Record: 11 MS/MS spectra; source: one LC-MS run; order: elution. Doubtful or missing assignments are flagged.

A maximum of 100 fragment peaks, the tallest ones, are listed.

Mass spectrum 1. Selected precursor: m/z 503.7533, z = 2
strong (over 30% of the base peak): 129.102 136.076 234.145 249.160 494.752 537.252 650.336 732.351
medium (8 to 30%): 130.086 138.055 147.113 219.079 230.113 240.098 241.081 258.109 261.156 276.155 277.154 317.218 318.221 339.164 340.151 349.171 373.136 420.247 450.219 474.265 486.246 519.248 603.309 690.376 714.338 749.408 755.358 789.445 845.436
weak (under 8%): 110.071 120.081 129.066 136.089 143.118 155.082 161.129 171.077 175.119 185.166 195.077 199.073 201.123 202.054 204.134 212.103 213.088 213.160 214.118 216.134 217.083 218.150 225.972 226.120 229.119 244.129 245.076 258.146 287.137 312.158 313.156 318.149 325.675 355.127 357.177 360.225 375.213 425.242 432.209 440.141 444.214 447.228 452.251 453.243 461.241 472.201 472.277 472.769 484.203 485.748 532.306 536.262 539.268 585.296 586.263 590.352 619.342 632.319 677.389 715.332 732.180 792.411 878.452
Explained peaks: 147.113 y1, 234.145 y2, 349.171 y3, 450.219 y4, 537.252 y5, 650.336 y6, 325.675 y6^2, 749.408 y7, 375.213 y7^2, 878.452 y8, 258.109 b2, 357.177 b3, 129.102 y1-H2O, 130.086 y1-NH3, 216.134 y2-H2O, 432.209 y4-H2O, 519.248 y5-H2O, 632.319 y6-H2O, 240.098 b2-H2O, 241.081 b2-NH3, 339.164 b3-H2O, 340.151 b3-NH3, 452.251 b4-H2O, 453.243 b4-NH3, 755.358 b7-H2O, 230.113 a2, 494.752 precursor-H2O^2
Assignment: QEVISTN[Deamidated]SK
Match confidence: 0.90
Explained intensity: 38%; Bonds covered: 8 of 8; Measured neutral mass: 1005.492 Da

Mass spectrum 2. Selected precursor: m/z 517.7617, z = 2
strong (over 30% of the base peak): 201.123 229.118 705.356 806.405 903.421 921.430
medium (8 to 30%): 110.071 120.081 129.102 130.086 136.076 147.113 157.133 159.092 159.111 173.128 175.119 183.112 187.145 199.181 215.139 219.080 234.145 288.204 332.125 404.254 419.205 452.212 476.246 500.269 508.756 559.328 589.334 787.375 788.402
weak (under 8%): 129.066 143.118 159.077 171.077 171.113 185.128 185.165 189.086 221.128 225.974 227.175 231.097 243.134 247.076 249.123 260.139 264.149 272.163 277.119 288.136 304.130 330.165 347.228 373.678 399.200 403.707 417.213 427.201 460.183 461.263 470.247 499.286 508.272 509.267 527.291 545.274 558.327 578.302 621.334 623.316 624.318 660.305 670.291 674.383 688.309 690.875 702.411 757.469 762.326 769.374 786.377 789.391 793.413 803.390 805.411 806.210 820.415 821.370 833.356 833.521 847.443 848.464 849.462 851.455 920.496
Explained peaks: 147.113 y1, 347.228 y3, 558.327 y5, 705.356 y6, 806.405 y7, 403.707 y7^2, 921.430 y8, 229.118 b2, 330.165 b3, 129.102 y1-H2O, 130.086 y1-NH3, 788.402 y7-H2O, 903.421 y8-H2O, 452.212 y8-H2O^2, 670.291 b6-H2O, 201.123 a2, 508.756 precursor-H2O^2, 460.183 int(TM[Oxidation]NP)
Assignment: IDTM[Oxidation]NPTVK
Match confidence: 0.99
Explained intensity: 45%; Bonds covered: 6 of 8; Measured neutral mass: 1033.509 Da

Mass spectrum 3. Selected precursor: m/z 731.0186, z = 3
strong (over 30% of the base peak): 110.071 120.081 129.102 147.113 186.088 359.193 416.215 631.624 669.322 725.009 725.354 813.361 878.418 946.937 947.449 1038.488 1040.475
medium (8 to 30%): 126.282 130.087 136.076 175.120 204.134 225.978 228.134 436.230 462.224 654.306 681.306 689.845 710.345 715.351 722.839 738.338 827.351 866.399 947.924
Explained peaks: 147.113 y1, 359.193 y3, 738.338 y6, 462.224 y7^2, 1038.488 y8, 689.845 y11^2, 878.418 y14^2, 946.937 y15^2, 631.624 y15^3, 669.322 y16^3, 186.088 b2, 436.230 b4, 813.361 b7, 1040.475 b9, 866.399 b14^2, 129.102 y1-H2O, 130.087 y1-NH3, 681.306 b6-NH3, 725.009 precursor-H2O^3, 228.134 int(IN), 110.071 imm. H, 120.081 imm. F, 136.076 imm. Y
Assignment: GQIHFDDINLDK[Carbamidomethyl]DYTPDK
Match confidence: 0.55
Could also be: GQIHFDDINLD[Carbamidomethyl]KDYTPDK [0.10]; GQIHFDDINLDKD[Carbamidomethyl]YTPDK [0.05]
The doubt is over which residue is modified.
Measured neutral mass: 2190.034 Da

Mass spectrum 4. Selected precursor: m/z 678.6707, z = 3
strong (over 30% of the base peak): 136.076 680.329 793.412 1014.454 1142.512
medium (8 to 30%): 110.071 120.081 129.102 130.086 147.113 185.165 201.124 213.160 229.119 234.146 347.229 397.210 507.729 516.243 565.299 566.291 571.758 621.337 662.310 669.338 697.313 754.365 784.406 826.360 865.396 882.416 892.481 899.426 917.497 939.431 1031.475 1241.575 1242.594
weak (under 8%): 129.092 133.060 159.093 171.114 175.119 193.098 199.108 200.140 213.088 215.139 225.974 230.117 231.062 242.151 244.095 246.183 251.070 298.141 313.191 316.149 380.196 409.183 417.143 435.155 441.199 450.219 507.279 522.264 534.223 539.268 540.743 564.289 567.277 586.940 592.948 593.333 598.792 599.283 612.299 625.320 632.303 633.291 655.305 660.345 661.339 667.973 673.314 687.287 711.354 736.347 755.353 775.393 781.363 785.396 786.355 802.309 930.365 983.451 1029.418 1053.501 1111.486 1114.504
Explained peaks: 147.113 y1, 246.183 y2, 347.229 y3, 565.299 y5, 680.329 y6, 793.412 y7, 397.210 y7^2, 892.481 y8, 213.160 b2, 522.264 b4, 621.337 b5, 784.406 b6, 899.426 b7, 450.219 b7^2, 1014.454 b8, 507.729 b8^2, 1142.512 b9, 571.758 b9^2, 1241.575 b10, 129.102 y1-H2O, 130.086 y1-NH3, 662.310 y6-H2O, 775.393 y7-H2O, 185.165 a2, 201.124 int(TV), 229.119 int(ID), 231.062 int(DD), 244.095 int(DQ), 298.141 int(IDS-H2O), 316.149 int(IDS), 409.183 int(VDH[Carbamidomethyl]), 435.155 int(DSMT), 110.071 imm. H, 136.076 imm. Y
Assignment: LVDH[Carbamidomethyl]VYDDQVIDSMTVK
Match confidence: 0.50
Could also be: [Carbamidomethyl]-LVDHVYDDQVIDSMTVK [0.15]; LVD[Carbamidomethyl]HVYDDQVIDSMTVK [0.05]
The doubt is over which residue is modified.
Measured neutral mass: 2032.990 Da

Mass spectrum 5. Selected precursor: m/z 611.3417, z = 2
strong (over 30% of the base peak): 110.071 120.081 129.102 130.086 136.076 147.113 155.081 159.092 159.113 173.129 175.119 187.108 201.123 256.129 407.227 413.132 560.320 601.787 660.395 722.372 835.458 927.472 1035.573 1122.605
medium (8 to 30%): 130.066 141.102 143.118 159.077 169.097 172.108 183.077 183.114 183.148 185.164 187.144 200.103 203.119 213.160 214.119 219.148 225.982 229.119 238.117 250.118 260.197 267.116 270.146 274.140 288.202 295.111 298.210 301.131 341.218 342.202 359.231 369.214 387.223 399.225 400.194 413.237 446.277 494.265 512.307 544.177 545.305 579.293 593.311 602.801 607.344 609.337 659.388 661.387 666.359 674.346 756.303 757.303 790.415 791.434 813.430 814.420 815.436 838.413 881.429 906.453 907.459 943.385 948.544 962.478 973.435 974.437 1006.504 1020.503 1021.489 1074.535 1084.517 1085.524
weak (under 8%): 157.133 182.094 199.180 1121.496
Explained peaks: 147.113 y1, 407.227 y3, 494.265 y4, 607.344 y5, 722.372 y6, 835.458 y7, 948.544 y8, 1035.573 y9, 1122.605 y10, 187.108 b2, 274.140 b3, 387.223 b4, 129.102 y1-H2O, 130.086 y1-NH3, 169.097 b2-H2O, 256.129 b3-H2O, 369.214 b4-H2O, 159.113 a2, 359.231 a4, 342.202 int(LID), 136.076 imm. Y
Assignment: VSSLIDISPYK
Match confidence: 0.99
Explained intensity: 37%; Bonds covered: 9 of 10; Measured neutral mass: 1220.669 Da

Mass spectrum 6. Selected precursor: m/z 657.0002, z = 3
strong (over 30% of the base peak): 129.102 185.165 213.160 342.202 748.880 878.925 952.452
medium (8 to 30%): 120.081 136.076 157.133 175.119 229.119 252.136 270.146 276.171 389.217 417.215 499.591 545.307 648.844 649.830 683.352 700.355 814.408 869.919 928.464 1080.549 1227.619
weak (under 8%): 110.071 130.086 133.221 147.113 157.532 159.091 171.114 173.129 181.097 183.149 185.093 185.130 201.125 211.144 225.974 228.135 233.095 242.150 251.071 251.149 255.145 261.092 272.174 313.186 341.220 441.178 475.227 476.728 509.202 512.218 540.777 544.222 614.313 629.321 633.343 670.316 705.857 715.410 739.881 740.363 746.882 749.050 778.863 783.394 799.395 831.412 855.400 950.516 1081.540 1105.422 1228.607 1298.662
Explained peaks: 175.119 y1, 272.174 y2, 683.352 y5, 855.400 y7, 952.452 y8, 476.728 y8^2, 1080.549 y9, 540.777 y9^2, 1227.619 y10, 614.313 y10^2, 1298.662 y11, 649.830 y11^2, 700.355 y12^2, 748.880 y13^2, 814.408 y14^2, 878.925 y15^2, 928.464 y16^2, 213.160 b2, 342.202 b3, 255.145 y2-NH3, 739.881 y13-H2O^2, 740.363 y13-NH3^2, 869.919 y15-H2O^2, 185.165 a2, 201.125 int(VE-CO), 229.119 int(VE), 233.095 int(EM-CO), 252.136 int(PTA-H2O), 261.092 int(EM), 270.146 int(PTA), 276.171 int(FK), 417.215 int(PTAF), 545.307 int(PTAFK), 120.081 imm. F, 136.076 imm. Y
Assignment: IVEMPTAFKPGDTFYPR
Match confidence: 0.99
Explained intensity: 74%; Bonds covered: 13 of 16; Measured neutral mass: 1967.979 Da

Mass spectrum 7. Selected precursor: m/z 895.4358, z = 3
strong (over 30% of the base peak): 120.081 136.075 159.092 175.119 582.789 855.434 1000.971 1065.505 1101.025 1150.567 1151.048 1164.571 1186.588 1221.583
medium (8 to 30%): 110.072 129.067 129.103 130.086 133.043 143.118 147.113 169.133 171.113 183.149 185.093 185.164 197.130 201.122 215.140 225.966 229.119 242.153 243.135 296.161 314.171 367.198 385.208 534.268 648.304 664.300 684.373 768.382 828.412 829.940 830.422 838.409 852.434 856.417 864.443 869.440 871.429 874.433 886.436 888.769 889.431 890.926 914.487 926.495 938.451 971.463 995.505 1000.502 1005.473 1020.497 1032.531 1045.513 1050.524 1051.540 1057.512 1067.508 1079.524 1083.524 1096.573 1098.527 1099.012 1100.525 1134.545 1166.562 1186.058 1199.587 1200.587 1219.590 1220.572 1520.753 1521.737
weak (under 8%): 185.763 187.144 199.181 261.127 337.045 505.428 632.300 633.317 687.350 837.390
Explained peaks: 175.119 y1, 855.434 y7, 1067.508 y9, 534.268 y9^2, 1164.571 y10, 582.789 y10^2, 633.317 y11^2, 1000.971 y18^2, 1065.505 y19^2, 1101.025 y20^2, 1150.567 y21^2, 1186.058 y22^2, 1221.583 y23^2, 243.135 b2, 314.171 b3, 385.208 b4, 1219.590 b12, 1520.753 b15, 838.409 y7-NH3, 296.161 b3-H2O, 367.198 b4-H2O, 215.140 a2, 889.431 precursor-H2O^3, 143.118 int(AV-CO), 169.133 int(PV-CO), 171.113 int(AV), 185.093 int(SP), 197.130 int(PV), 201.122 int(VT), 242.153 int(AAV), 120.081 imm. F, 136.075 imm. Y
Assignment: ELAAVAEPVTSEVTTPPDSPSYFVR plus a sodium ion in place of a proton (+21.982 Da), site not determined
Match confidence: 0.90
Measured neutral mass: 2683.286 Da

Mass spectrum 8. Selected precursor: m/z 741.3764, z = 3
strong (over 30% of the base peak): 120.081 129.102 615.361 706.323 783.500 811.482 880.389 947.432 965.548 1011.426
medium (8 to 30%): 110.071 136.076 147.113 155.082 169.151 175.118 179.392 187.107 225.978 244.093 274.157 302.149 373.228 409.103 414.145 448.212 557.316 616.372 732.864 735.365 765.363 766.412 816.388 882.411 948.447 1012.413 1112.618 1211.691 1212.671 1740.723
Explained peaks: 175.118 y1, 448.212 y4, 765.363 y7, 880.389 y8, 1011.426 y9, 706.323 y13^2, 615.361 b5, 811.482 b7, 965.548 b9, 1112.618 b10, 1211.691 b11, 816.388 y8-CH4SO, 735.365 precursor-H2O^3, 155.082 int(PG), 302.149 int(PGF), 120.081 imm. F
Assignment: RPTIFPVPGFVMN[Deamidated]GLM[Oxidation]GSER
Match confidence: 0.90
Explained intensity: 57%; Bonds covered: 9 of 19; Measured neutral mass: 2221.107 Da

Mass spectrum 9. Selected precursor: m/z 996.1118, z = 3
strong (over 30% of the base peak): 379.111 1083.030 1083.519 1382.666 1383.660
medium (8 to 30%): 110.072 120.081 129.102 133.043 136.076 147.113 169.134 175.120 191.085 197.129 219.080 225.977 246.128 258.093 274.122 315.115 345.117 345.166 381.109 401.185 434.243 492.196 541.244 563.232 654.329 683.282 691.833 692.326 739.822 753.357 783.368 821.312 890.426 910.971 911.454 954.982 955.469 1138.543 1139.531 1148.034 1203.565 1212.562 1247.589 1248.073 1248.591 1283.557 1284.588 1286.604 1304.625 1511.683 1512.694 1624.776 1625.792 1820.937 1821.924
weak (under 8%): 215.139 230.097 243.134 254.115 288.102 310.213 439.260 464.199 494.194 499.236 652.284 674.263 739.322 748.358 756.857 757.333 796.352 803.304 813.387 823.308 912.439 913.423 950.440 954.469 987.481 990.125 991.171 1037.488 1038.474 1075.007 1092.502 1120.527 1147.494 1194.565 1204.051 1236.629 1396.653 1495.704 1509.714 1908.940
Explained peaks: 147.113 y1, 434.243 y4, 753.357 y7, 890.426 y8, 1037.488 y9, 1138.543 y10, 1382.666 y12, 691.833 y12^2, 1511.683 y13, 1624.776 y14, 1820.937 y16, 910.971 y16^2, 954.469 y17^2, 1083.030 y19^2, 1247.589 y22^2, 219.080 b2, 379.111 b3, 492.196 b4, 563.232 b5, 821.312 b7, 129.102 y1-H2O, 1120.527 y10-H2O, 1203.565 y21-NH3^2, 315.115 b3-CH4SO, 499.236 b5-CH4SO, 674.263 b6-H2O, 803.304 b7-H2O, 191.085 a2, 464.199 a4, 990.125 precursor-NH3^3, 310.213 int(PVL), 541.244 int(PC[Carbamidomethyl]SPV), 654.329 int(PC[Carbamidomethyl]SPVL), 110.072 imm. H, 120.081 imm. F, 133.043 imm. C(cam), 1383.660 y12 13C, 1512.694 y13 13C, 1625.792 y14 13C
Assignment: M[Oxidation]AC[Carbamidomethyl]LAEEPC[Carbamidomethyl]SPVLEPFTFHGFDGVMK with an M+1 precursor
Match confidence: 0.99
Explained intensity: 51%; Bonds covered: 16 of 25; Measured neutral mass: 2985.314 Da (M+1 peak)

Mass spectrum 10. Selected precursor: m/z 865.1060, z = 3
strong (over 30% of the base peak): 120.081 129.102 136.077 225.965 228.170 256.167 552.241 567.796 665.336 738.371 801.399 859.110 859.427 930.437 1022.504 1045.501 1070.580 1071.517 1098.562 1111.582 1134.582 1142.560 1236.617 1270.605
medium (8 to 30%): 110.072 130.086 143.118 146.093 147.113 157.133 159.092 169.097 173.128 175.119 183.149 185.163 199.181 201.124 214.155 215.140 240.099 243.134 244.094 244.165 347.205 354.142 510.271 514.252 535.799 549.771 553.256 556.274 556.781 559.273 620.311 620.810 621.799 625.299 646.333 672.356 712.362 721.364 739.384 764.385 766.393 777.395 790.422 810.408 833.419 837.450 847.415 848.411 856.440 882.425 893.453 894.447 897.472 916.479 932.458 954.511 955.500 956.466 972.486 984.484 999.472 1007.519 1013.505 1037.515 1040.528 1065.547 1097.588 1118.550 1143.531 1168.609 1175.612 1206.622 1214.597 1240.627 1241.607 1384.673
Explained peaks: 147.113 y1, 552.241 y5, 893.453 y8, 1236.617 y11, 1168.609 y21^2, 665.336 b6, 764.385 b7, 129.102 y1-H2O, 130.086 y1-NH3, 1118.550 y10-NH3, 559.273 y10-H2O^2, 240.099 b2-NH3, 354.142 b3-H2O, 999.472 b9-NH3, 556.274 b10-H2O^2, 556.781 b10-NH3^2, 620.311 b11-H2O^2, 620.810 b11-NH3^2, 777.395 b14-NH3^2, 955.500 b17-H2O^2, 1214.597 b22-H2O^2, 859.110 precursor-NH3^3, 110.072 imm. H
Assignment: QQDPPVVHDLQVTLEEVLSGC[Carbamidomethyl]TK with an M+1 precursor
Match confidence: 0.35
Measured neutral mass: 2592.296 Da (M+1 peak)

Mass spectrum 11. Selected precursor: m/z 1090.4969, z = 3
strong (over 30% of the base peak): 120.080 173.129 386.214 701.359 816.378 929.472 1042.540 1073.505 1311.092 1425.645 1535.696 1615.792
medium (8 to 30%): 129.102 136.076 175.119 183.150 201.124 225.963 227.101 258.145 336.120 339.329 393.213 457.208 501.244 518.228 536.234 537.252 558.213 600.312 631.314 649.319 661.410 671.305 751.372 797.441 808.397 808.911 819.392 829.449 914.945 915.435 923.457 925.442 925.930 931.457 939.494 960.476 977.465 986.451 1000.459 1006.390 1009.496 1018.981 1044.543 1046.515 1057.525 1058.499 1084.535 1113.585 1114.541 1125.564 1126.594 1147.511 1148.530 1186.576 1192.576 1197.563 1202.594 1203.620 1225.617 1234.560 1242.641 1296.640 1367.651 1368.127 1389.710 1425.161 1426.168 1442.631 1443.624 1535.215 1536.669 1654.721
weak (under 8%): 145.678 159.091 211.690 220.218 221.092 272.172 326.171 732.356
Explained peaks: 175.119 y1, 386.214 y3, 501.244 y4, 600.312 y5, 701.359 y6, 816.378 y7, 929.472 y8, 1042.540 y9, 1113.585 y10, 1242.641 y11, 1389.710 y12, 1615.792 y14, 808.397 y14^2, 925.442 y16^2, 1147.511 y20^2, 1311.092 y23^2, 1367.651 y24^2, 1425.161 y25^2, 1535.215 y27^2, 201.124 b2, 258.145 b3, 536.234 b5, 649.319 b6, 1234.560 b11, 1654.721 b15, 1225.617 y11-NH3, 751.372 y13-NH3^2, 518.228 b5-H2O, 631.314 b6-H2O, 173.129 a2, 221.092 int(GY), 326.171 int(DLP), 336.120 int(GYD), 120.080 imm. F, 136.076 imm. Y
Assignment: SLGYDLPMVEEGEPDPEFEAILDTVDPNR, carrying a sodium ion in place of a proton (+21.982 Da) at an undetermined site
Match confidence: 0.90
Measured neutral mass: 3268.469 Da

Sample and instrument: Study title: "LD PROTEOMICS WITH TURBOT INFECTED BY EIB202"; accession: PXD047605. In terms of species, the sample is from Scophthalmus maximus. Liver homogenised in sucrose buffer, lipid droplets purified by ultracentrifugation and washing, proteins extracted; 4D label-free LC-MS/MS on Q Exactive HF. Conditions of this sample: material: liver lipid droplets; time: 48 hours post-injection; treatment: PBS injection (control). Proteolytic enzyme: trypsin. The fragmentation method was HCD, and the measurements were made on Q Exactive HF.